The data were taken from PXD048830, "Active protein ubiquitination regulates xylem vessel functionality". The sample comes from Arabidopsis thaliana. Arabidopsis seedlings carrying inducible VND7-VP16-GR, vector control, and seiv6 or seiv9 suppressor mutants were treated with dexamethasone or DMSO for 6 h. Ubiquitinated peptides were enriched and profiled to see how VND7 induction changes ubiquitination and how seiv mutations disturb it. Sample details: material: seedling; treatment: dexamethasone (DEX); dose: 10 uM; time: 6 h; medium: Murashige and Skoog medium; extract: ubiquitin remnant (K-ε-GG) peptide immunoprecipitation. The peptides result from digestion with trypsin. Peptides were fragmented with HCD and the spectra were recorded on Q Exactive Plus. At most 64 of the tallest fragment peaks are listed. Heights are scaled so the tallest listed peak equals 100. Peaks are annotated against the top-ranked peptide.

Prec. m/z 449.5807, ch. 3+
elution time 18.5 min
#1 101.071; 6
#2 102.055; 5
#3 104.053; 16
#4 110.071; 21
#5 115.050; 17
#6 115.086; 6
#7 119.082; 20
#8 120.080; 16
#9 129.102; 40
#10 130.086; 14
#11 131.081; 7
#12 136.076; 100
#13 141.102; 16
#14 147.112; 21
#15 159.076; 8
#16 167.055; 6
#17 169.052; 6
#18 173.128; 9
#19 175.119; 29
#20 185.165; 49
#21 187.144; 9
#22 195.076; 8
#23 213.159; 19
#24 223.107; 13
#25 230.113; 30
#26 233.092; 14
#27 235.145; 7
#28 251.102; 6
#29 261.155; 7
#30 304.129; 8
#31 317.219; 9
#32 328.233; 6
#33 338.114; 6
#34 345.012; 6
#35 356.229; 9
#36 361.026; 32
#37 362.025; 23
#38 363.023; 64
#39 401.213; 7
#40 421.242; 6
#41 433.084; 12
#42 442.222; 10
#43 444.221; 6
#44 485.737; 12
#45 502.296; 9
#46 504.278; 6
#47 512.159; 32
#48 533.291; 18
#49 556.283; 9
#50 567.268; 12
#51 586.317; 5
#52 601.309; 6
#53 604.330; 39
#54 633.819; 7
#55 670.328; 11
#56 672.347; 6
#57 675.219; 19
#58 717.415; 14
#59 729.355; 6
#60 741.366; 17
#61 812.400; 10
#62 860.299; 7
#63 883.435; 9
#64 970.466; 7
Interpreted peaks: 147.112: y1 | 317.219: y3 | 533.291: y5 | 604.330: y6 | 717.415: y7 | 230.113: b2 | 129.102: y1-H2O | 130.086: y1-NH3 | 586.317: y6-H2O | 101.071: immonium Q | 102.055: immonium E
Candidate: TQGTK[+114.0429]IASEGLK
Confidence in the match: 0.99
Modified residues: a diglycine remnant of ubiquitin on K5; Monoisotopic mass: 1345.7201 Da; Share of listed intensity explained: 20%; Backbone bonds with an ion: 6 of 11; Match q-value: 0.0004; Observed mass: 1345.720 Da; Residues whose order the peaks leave open: T1-Q2, G3-K5, S8-E9, G10-L11
Probable second peptide in the scan: LVYSAAANASHNK (3+), giving 213.159: b2 | 261.155: y2 | 556.283: y5 | 670.328: y6 | 741.366: y7 | 812.400: y8 | 883.435: y9 | 970.466: y10